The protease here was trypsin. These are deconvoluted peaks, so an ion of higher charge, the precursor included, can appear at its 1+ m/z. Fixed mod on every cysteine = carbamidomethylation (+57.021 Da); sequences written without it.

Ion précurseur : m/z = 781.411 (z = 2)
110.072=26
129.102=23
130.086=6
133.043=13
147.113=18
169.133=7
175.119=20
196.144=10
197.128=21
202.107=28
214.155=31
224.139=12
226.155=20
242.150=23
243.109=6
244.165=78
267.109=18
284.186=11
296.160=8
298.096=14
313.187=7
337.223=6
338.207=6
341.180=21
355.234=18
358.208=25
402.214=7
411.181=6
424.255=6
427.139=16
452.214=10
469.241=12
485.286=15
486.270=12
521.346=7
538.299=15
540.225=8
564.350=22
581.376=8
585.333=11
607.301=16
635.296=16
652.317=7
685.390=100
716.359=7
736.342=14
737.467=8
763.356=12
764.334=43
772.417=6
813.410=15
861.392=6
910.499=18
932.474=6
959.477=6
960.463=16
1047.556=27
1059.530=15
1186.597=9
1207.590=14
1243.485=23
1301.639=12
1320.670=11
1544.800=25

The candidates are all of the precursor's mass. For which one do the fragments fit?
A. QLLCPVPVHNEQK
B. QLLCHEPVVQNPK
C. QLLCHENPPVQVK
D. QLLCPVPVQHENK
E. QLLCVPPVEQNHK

QLLCHEPVVQNPK, choice B. Matched fragment ions of the b and y series: 6 for A, 12 for B, 8 for C, 6 for D and 6 for E.

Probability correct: 0.99
Identified fragments: 147.113: y1, 244.165: y2, 358.208: y3, 486.270: y4, 585.333: y5, 910.499: y8, 1047.556: y9, 1207.590: y10, 1320.670: y11, 242.150: b2, 355.234: b3, 652.317: b5, 129.102: y1-H2O, 130.086: y1-NH3, 226.155: y2-H2O, 341.180: y3-NH3, 469.241: y4-NH3, 224.139: b2-H2O, 337.223: b3-H2O, 338.207: b3-NH3, 635.296: b5-NH3, 763.356: b6-H2O, 764.334: b6-NH3, 861.392: b7-NH3, 959.477: b8-H2O, 960.463: b8-NH3, 1059.530: b9-NH3, 1186.597: b10-H2O, 1301.639: b11-NH3, 214.155: a2, 169.133: internal PV-CO, 197.128: internal PV, 243.109: internal QN, 267.109: internal HE, 298.096: internal CH, 411.181: internal LCH, 424.255: internal PVVQ, 427.139: internal CHE, 538.299: internal PVVQN, 540.225: internal LCHE, 110.072: H immonium, 133.043: C(cam) immonium